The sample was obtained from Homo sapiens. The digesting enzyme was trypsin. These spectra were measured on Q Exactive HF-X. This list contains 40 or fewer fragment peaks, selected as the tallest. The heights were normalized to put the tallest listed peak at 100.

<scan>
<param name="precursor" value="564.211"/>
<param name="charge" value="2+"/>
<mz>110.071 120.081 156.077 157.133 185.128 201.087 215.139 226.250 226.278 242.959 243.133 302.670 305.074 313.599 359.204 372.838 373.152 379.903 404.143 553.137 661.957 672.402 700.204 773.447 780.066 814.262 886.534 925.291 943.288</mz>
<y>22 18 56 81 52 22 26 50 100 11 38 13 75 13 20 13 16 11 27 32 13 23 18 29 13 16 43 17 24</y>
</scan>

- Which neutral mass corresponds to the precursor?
  Neutral mass: 1126.407 Da; formula: (m/z − 1.00728) × 2.

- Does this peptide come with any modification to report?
  Yes, list methylthio (MMTS) blocking on C6 and methylthio (MMTS) blocking on C8.

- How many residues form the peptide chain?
  Its length is 9 residues.

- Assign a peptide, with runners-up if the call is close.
  LAENFC(+45.99)VC(+45.99)H (99%)

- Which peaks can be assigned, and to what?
  - 110.071: imm(H)
- 120.081: imm(F)
- 156.077: y1
- 157.133: a2
- 185.128: b2
- 201.087: internal AE
- 305.074: y2
- 404.143: y3
- 553.137: y4
- 700.204: y5
- 814.262: y6
- 925.291: y7-H2O
- 943.288: y7

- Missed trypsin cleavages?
  Missed cleavages: none.

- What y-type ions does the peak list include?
  y1, y2, y3, y4, y5, y6 and y7.

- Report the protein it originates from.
  Adenylate kinase 2, mitochondrial (AK2, P54819), residues 35 to 43.

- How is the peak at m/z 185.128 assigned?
  m/z 185.128 represents b2, namely the first 2 residues (LA), charge 1+.